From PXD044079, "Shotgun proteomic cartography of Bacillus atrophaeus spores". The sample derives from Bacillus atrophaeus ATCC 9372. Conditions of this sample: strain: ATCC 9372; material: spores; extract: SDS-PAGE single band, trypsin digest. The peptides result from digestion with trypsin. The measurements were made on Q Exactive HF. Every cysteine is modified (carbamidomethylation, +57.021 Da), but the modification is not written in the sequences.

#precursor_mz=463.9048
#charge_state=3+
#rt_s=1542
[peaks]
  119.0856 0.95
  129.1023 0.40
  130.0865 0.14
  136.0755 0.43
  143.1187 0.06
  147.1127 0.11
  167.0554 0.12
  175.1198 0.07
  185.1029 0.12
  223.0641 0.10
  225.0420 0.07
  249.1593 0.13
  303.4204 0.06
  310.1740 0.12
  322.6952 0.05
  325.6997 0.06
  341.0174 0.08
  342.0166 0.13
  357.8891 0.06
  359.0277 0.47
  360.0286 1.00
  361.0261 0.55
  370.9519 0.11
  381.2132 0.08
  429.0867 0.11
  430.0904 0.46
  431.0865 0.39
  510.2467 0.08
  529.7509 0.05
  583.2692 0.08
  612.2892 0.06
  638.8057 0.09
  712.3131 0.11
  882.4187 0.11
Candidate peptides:
#1 LKEHGLESDAYK (prob. 0.99)
Modifications: none; Chemical formula: C61H96N16O21; Precursor error: -0.7 ppm; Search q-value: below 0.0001; Protein match: Asparagine--tRNA ligase (asnC, A0ABN3Z9H5); Organism: Bacillus atrophaeus; Order taken from the database: K2-E3, G5-L6, S8-D9
Fragment ions: 136.0755 = imm(Y); 129.1023 = y1-18; 130.0865 = y1-17; 310.1740 = y2; 147.1127 = y1; 882.4187 = y8; 712.3131 = y6; 638.8057 = y11^2; 381.2132 = y3; 583.2692 = y5; 510.2467 = y9^2